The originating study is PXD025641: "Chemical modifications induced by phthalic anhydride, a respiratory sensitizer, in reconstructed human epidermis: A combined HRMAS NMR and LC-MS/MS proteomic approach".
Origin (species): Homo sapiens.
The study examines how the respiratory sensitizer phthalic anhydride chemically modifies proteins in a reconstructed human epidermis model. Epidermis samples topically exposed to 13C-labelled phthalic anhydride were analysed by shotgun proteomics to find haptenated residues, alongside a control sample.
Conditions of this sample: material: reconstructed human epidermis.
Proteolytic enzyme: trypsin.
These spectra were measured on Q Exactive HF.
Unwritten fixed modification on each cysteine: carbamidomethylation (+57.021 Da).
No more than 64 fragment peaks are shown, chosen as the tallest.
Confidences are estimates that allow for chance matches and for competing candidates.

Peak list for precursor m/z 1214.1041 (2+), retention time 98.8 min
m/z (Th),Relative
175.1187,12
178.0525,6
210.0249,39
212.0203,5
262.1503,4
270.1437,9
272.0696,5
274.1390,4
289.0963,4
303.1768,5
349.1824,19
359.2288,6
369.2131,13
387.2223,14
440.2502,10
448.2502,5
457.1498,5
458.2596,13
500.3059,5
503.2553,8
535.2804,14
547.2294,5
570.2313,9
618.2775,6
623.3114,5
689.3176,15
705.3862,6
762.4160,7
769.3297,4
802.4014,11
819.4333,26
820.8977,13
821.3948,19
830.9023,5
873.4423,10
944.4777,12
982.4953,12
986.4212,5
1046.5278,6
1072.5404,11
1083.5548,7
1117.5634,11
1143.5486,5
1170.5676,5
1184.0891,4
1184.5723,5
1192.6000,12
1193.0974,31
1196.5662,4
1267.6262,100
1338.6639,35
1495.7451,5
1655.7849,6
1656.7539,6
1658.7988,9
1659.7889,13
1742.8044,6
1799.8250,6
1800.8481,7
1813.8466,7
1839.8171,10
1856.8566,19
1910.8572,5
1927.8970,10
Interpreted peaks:
y1+: 175.1187
y2+: 262.1503
y3+: 349.1824
y4+: 448.2502
y5+: 535.2804
y7+: 705.3862
y8+: 762.4160
y9+: 819.4333
y10+: 982.4953
y11+: 1083.5548
y12+: 1170.5676
y13+: 1267.6262
y14+: 1338.6639
y15+: 1495.7451
y16+: 1655.7849
y17+: 1742.8044
y18+: 1799.8250
y19+: 1856.8566
y20+: 1927.8970
b4+: 387.2223
b5+: 500.3059
y9-NH3+: 802.4014
y19-NH3+: 1839.8171
y20-NH3+: 1910.8572
b3-H2O+: 270.1437
b4-H2O+: 369.2131
b12-NH3+: 1143.5486
a4+: 359.2288
int SSV: 274.1390
First choice: ISSVLAGGSCR(+0.98)APSTYGGGLSVSSR
Certainty: probable
Error: +3.2 ppm | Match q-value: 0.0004 | Source protein: Keratin, type I cytoskeletal 16 (KRT16, P08779) | Residues: 31-55 | Order taken from the database: I1-V4, G19-L20